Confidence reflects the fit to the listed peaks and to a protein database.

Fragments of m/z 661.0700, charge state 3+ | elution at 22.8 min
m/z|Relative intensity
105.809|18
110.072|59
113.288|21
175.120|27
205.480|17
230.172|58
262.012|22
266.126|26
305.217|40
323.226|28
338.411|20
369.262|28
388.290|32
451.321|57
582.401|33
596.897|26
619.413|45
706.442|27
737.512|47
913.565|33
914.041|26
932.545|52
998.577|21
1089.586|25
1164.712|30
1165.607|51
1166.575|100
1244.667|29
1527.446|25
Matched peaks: {"y1": 451.321, "y6": 932.545, "b1": 737.512, "y3": 619.413, "whole tag": 305.217, "y9": 1244.667, "b1^2": 369.262, "y4": 706.442}
Interpretation: [TMTpro]-K[TMTpro]PNTPESPAK[TMTpro] 99%
Precursor error: +2.8 ppm | Bond coverage: 5 of 9 | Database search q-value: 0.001 | Protein: POU domain, class 6, transcription factor 1 (Pou6f1, Q07916) | Protein positions: 347-356 | Protein's organism: Mus musculus | Stretches of unproven order: P2-T4, P5-E6, P8-A9

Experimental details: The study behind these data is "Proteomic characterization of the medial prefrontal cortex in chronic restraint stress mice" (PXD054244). This one is from Mus musculus. Experimental condition: material: medial prefrontal cortex. The peptides come from proteins digested with trypsin. The mass spectrometer was Orbitrap Fusion Lumos.